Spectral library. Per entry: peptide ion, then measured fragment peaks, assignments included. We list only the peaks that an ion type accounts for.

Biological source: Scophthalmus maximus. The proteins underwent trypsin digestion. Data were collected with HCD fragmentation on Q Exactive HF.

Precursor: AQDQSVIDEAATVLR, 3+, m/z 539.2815
173.092	8	int. AT
175.119	25	y1
183.076	11	b2-NH3
200.103	24	b2
201.124	11	int. TV
217.082	10	int. DE-CO
229.118	24	int. ID
244.092	14	int. QD
245.077	35	int. DE
271.176	12	y2-NH3
288.203	20	y2
315.128	9	b3
387.272	21	y3
443.189	11	b4
488.319	69	y4
512.208	12	b5-H2O
541.345	10	y5-H2O
559.356	100	y5
611.279	21	b6-H2O
612.268	12	b6-NH3
612.387	7	y6-H2O
629.288	28	b6
630.397	58	y6
759.437	28	y7
856.458	14	y8-H2O
874.463	55	y8
986.452	9	b9
987.550	15	y9
ID confidence: 0.99

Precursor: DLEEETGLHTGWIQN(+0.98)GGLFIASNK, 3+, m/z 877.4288
110.072	21	H immonium
120.081	39	F immonium
129.103	27	y1-H2O
147.113	20	y1
159.092	25	W immonium
201.123	100	a2
229.118	52	b2
259.093	15	int. EE
261.157	11	y2
358.162	22	b3
419.228	29	y4
532.309	15	y5
679.377	21	y6
872.443	15	y16²⁺
906.517	26	y9
957.487	13	y18²⁺
1021.523	51	y10
1072.535	18	y20²⁺
1132.561	20	y11-NH3
1149.594	29	y11
1201.588	13	y22²⁺
1368.613	25	b12
1481.672	12	b13
ID confidence: 0.90

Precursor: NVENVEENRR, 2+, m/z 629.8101
112.087	6	R-NH3 immonium
175.119	21	y1
186.124	46	a2
214.119	22	b2
244.093	3	int. EN
325.151	3	b3-H2O
343.161	8	b3
401.712	4	y6²⁺
428.236	3	y3-NH3
445.265	7	y3
450.221	6	y7-NH3²⁺
457.202	6	b4
458.733	29	y7²⁺
523.254	15	y8²⁺
556.274	7	b5
557.282	7	y4-NH3
572.788	7	y9²⁺
574.303	6	y4
620.805	14	precursor-H2O²⁺
621.297	100	precursor-NH3²⁺
686.320	15	y5-NH3
703.350	6	y5
785.390	6	y6-NH3
899.435	12	y7-NH3
916.461	6	y7
1028.478	26	y8-NH3
1045.497	9	y8
1084.497	8	b9
ID confidence: 0.99

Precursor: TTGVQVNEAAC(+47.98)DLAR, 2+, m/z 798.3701
129.102	10	int. GV-CO
157.097	4	int. GV
175.119	82	y1
185.093	4	b2-H2O
203.102	9	b2
228.135	5	int. VQ
242.114	21	b3-H2O
246.156	100	y2
260.124	16	b3
285.155	9	int. GVQ
331.197	22	a4
341.182	5	b4-H2O
359.191	13	b4
359.241	62	y3
384.225	3	int. GVQV
386.205	4	int. TGVQ
469.239	9	b5-H2O
470.230	4	b5-NH3
474.267	42	y4
487.251	15	b5
568.310	7	b6-H2O
586.324	11	b6
625.259	28	y5
683.340	3	b7-NH3
696.297	15	y6
767.334	21	y7
812.380	4	b8-NH3
829.407	6	b8
878.373	7	y8-H2O
896.390	4	y8
971.493	4	b10
1010.424	21	y9
1109.487	10	y10
1219.531	9	y11-H2O
1237.543	4	y11
ID confidence: 0.90